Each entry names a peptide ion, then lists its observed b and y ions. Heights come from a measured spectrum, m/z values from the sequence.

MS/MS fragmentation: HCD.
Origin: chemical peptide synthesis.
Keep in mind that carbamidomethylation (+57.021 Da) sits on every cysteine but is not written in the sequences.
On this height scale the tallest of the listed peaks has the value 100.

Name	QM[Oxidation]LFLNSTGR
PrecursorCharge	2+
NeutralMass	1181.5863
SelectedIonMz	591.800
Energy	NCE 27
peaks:
• 175.119 → 3 y1
• 232.140 → 8 y2
• 276.101 → 24 b2
• 333.188 → 10 y3
• 389.185 → 8 b3
• 397.711 → 4 y7++
• 420.220 → 32 y4
• 454.253 → 6 y8++
• 527.771 → 3 y9++
• 534.263 → 91 y5
• 536.254 → 4 b4
• 647.347 → 100 y6
• 649.338 → 1 b5
• 794.416 → 63 y7
• 907.500 → 58 y8
• 1054.535 → 3 y9

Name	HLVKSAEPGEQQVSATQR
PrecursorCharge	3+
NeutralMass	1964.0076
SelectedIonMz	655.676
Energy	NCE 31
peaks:
• 175.119 → 11 y1
• 251.150 → 40 b2
• 303.178 → 3 y2
• 350.219 → 13 b3
• 383.216 → 5 b7++
• 404.225 → 12 y3
• 431.743 → 9 b8++
• 460.253 → 8 b9++
• 475.262 → 16 y4
• 478.314 → 5 b4
• 524.775 → 27 b10++
• 562.294 → 100 y5
• 565.346 → 3 b5
• 588.804 → 29 b11++
• 600.802 → 72 y11++
• 636.383 → 6 b6
• 652.833 → 41 b12++
• 661.363 → 74 y6
• 702.367 → 13 b13++
• 744.358 → 2 y14++
• 745.884 → 4 b14++
• 765.425 → 57 b7
• 789.421 → 57 y7
• 808.405 → 5 y15++
• 857.940 → 12 y16++
• 914.482 → 6 y17++
• 917.480 → 28 y8
• 919.500 → 4 b9
• 1046.522 → 8 y9
• 1048.542 → 18 b10
• 1103.544 → 9 y10
• 1176.601 → 8 b11
• 1200.597 → 16 y11

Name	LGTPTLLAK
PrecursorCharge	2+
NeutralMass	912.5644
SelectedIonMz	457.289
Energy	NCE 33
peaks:
• 147.113 → 41 y1
• 171.113 → 52 b2
• 218.150 → 24 y2
• 272.160 → 18 b3
• 321.713 → 52 y6++
• 331.234 → 23 y3
• 372.237 → 8 y7++
• 444.318 → 15 y4
• 470.261 → 4 b5
• 545.366 → 27 y5
• 583.345 → 2 b6
• 642.419 → 100 y6
• 743.466 → 14 y7
• 800.488 → 41 y8

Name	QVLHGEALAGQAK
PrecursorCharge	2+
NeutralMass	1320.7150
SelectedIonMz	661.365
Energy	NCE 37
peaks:
• 147.113 → 51 y1
• 218.150 → 58 y2
• 228.134 → 47 b2
• 341.218 → 10 b3
• 346.208 → 7 y3
• 368.193 → 7 b7++
• 403.230 → 46 y4
• 474.267 → 29 y5
• 491.259 → 80 y10++
• 587.351 → 18 y6
• 658.388 → 22 y7
• 735.378 → 21 b7
• 787.431 → 15 y8
• 844.452 → 100 y9
• 848.462 → 22 b8
• 976.521 → 10 b10
• 981.511 → 48 y10
• 1094.595 → 20 y11

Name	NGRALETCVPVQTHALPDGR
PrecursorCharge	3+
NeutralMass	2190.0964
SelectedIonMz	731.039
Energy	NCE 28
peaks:
• 232.140 → 100 y2
• 383.204 → 20 y7++
• 444.220 → 40 y4
• 451.711 → 10 b8++
• 557.304 → 20 y5
• 595.817 → 60 y11++
• 628.341 → 40 y6
• 725.367 → 70 y13++
• 765.400 → 30 y7
• 782.388 → 20 b14++
• 817.907 → 30 b15++
• 866.448 → 30 y8
• 874.449 → 40 b16++
• 902.415 → 30 b8
• 980.489 → 60 b18++
• 994.506 → 20 y9
• 1001.483 → 70 b9
• 1190.628 → 40 y11
• 1197.604 → 10 b11